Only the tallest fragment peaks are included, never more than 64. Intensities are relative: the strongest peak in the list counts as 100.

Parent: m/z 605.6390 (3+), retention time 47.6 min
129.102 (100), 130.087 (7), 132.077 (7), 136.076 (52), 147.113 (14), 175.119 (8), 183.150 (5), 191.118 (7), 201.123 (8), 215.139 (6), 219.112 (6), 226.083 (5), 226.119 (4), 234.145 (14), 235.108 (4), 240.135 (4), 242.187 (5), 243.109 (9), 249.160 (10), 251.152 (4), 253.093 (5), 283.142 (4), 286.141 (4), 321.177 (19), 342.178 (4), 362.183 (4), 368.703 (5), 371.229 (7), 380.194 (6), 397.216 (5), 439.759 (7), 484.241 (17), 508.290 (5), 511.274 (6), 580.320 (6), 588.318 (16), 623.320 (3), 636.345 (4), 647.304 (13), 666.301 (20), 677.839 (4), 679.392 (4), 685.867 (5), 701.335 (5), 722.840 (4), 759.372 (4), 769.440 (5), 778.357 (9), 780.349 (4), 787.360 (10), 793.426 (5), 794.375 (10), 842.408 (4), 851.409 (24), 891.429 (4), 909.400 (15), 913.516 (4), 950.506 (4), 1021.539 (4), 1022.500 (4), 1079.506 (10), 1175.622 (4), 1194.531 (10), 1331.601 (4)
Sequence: IKEIHDGLDFYYSSK 99%
Molecular formula: C84H123N19O26 | Error: +3.6 ppm | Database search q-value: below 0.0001 | From protein: 60S ribosomal export protein NMD3 (NMD3, Q96D46) | Position in protein: 188-202 | Taxon: Homo sapiens | Observed mass: 1813.895 Da | Stretches of unproven order: none
Explained peaks:
129.102 100 y1-H2O
130.087 7 y1-NH3
132.077 7 ?
136.076 52 Imm-Y
147.113 14 y1
175.119 8 ?
183.150 5 ?
191.118 7 ?
201.123 8 ?
215.139 6 ?
219.112 6 ?
226.083 5 ?
226.119 4 ?
234.145 14 y2
235.108 4 ?
240.135 4 ?
242.187 5 b2
243.109 9 ?
249.160 10 ?
251.152 4 internal IH
253.093 5 internal HD
283.142 4 ?
286.141 4 internal DGL
321.177 19 y3
342.178 4 ?
362.183 4 internal EIH-H2O
368.703 5 b6²⁺
371.229 7 b3
380.194 6 internal EIH
397.216 5 b7²⁺
439.759 7 ?
484.241 17 y4
508.290 5 internal KEIH
511.274 6 b9²⁺
580.320 6 ?
588.318 16 ?
623.320 3 ?
636.345 4 ?
647.304 13 y5
666.301 20 y11²⁺
677.839 4 ?
679.392 4 ?
685.867 5 ?
701.335 5 ?
722.840 4 y12²⁺
759.372 4 ?
769.440 5 ?
778.357 9 y13-H2O²⁺
780.349 4 ?
787.360 10 y13²⁺
793.426 5 b7
794.375 10 y6
842.408 4 y14-H2O²⁺
851.409 24 y14²⁺
891.429 4 ?
909.400 15 y7
913.516 4 ?
950.506 4 ?
1021.539 4 b9
1022.500 4 ?
1079.506 10 y9
1175.622 4 ?
1194.531 10 y10
1331.601 4 y11

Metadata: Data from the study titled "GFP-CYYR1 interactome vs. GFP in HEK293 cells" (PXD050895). Organism of origin: Homo sapiens. The study asks which proteins interact with the previously uncharacterised protein CYYR1. HEK293 cells were transfected with GFP-CYYR1 or GFP alone, and lysates were purified on GFP-Trap resin and compared by label-free quantitative proteomics, with five biological replicates per condition. Digest: trypsin. Acquisition: HCD on Q Exactive HF-X.